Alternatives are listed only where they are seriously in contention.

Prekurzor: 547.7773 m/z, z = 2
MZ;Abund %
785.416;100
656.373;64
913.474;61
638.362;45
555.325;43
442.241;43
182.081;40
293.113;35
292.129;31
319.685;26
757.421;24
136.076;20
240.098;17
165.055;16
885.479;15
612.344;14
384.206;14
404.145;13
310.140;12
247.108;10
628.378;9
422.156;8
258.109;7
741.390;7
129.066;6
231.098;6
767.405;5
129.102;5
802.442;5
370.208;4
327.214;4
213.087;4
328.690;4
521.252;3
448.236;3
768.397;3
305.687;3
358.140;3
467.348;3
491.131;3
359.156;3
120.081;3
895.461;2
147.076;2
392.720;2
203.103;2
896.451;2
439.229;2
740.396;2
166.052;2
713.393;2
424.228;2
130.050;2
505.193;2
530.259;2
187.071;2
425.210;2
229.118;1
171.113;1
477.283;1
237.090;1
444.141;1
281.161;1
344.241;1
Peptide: RVADLTEQY
Reliability: almost certain
Monoisotopic mass: 1093.5404 Da
Error: -0.3 ppm
Share of listed intensity explained: 84%
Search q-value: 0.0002
Protein match: RNA-binding protein 4 (RBM4, Q9BWF3)
Protein's organism: Homo sapiens
Marked peaks:
182.081  y1
310.140  y2
327.214  b3
442.241  b4
555.325  b5
656.373  b6
328.690  b6++
785.416  b7
913.474  b8
292.129  y2-H2O
293.113  y2-NH3
422.156  y3-NH3
424.228  b4-H2O
425.210  b4-NH3
638.362  b6-H2O
319.685  b6-H2O++
767.405  b7-H2O
384.206  b7-H2O++
895.461  b8-H2O
896.451  b8-NH3
448.236  b8-H2O++
628.378  a6
757.421  a7
885.479  a8
171.113  internal VA
187.071  internal AD
203.103  internal TE-CO
213.087  internal TE-H2O
229.118  internal DL
231.098  internal TE
240.098  internal EQ-H2O
258.109  internal EQ
359.156  internal TEQ
136.076  Imm-Y

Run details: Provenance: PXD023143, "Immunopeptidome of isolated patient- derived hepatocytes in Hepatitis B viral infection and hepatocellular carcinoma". This one is from Homo sapiens. Recorded for this sample: extract: HLA-I bound peptides (immunoprecipitation). There was no protease digestion in this experiment. Note that the data were acquired on Orbitrap Fusion Lumos with HCD fragmentation.